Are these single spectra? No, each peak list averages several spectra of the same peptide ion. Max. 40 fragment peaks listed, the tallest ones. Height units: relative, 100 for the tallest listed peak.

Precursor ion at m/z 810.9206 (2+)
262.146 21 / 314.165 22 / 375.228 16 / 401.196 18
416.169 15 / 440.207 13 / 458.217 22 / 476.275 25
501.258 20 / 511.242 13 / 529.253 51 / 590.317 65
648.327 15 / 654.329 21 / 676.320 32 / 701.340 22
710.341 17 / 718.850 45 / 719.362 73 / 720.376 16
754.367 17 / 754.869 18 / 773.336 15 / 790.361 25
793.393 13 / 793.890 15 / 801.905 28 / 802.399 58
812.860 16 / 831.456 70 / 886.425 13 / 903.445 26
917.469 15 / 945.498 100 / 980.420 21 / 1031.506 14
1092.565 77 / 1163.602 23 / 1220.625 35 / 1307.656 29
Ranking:
  LAESGAFNLQNTISR - 0.99
Modifications: none
Elemental formula: C69H113N21O24
Share of listed intensity explained: 90%
What each peak is:
262.146 21 (y2) / 314.165 22 (b3) / 375.228 16 (y3) / 401.196 18 (b4)
416.169 15 (?) / 440.207 13 (b5-H2O) / 458.217 22 (b5) / 476.275 25 (y4)
501.258 20 (a6) / 511.242 13 (b6-H2O) / 529.253 51 (b6) / 590.317 65 (y5)
648.327 15 (a7) / 654.329 21 (y12++) / 676.320 32 (b7) / 701.340 22 (y6-NH3)
710.341 17 (y13-NH3++) / 718.850 45 (y13++) / 719.362 73 (y13++ 13C) / 720.376 16 (?)
754.367 17 (y14++) / 754.869 18 (y14++ 13C) / 773.336 15 (b8-NH3) / 790.361 25 (b8)
793.393 13 (?) / 793.890 15 (?) / 801.905 28 (precursor-H2O++) / 802.399 58 (precursor-NH3++)
812.860 16 (?) / 831.456 70 (y7) / 886.425 13 (b9-NH3) / 903.445 26 (b9)
917.469 15 (?) / 945.498 100 (y8) / 980.420 21 (?) / 1031.506 14 (b10)
1092.565 77 (y9) / 1163.602 23 (y10) / 1220.625 35 (y11) / 1307.656 29 (y12)

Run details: The sample under study is from Zea mays. Fragmentation mode: CID.